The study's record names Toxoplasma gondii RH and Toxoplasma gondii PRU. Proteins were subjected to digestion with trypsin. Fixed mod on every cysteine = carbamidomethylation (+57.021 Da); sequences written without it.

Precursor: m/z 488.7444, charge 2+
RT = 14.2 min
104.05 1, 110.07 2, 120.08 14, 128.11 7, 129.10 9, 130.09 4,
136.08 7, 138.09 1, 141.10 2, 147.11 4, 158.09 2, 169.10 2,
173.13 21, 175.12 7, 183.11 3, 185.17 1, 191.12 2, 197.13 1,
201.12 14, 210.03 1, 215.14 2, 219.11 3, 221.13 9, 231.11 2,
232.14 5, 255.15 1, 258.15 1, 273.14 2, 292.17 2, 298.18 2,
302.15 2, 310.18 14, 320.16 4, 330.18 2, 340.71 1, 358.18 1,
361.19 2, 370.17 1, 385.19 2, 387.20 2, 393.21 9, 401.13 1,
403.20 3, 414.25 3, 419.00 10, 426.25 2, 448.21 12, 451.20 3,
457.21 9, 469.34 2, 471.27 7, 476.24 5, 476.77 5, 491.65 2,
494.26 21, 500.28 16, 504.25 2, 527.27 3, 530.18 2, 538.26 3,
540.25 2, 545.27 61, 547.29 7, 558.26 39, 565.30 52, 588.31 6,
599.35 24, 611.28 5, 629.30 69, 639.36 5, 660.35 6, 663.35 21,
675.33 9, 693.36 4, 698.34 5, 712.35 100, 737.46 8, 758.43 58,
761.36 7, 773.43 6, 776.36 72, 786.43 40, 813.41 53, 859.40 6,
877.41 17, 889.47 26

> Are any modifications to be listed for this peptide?
Yep: oxidation on M6.

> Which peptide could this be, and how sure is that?
VTFATM(+15.99)YK
Confidence in the match: 0.99

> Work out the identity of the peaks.
mz,ion
104.05,immonium M
120.08,immonium F
129.10,y1-H2O
130.09,y1-NH3
136.08,immonium Y
147.11,y1
173.13,a2
183.11,b2-H2O
201.12,b2
292.17,y2-H2O
302.15,int. TFA-H2O
310.18,y2
320.16,int. TFA
330.18,b3-H2O
393.21,y3-CH4SO
457.21,y3
494.26,y4-CH4SO
540.25,y4-H2O
558.26,y4
565.30,y5-CH4SO
611.28,y5-H2O
629.30,y5
776.36,y6
813.41,y7-CH4SO
859.40,y7-H2O
877.41,y7
Likely also present: LSNRPAFMPSEGR/3 at m/z 487.91, with y1 175.12, y2 232.14, y3 361.19, y4 448.21, b4 471.27, y5 545.27, b6 639.36, b7 786.43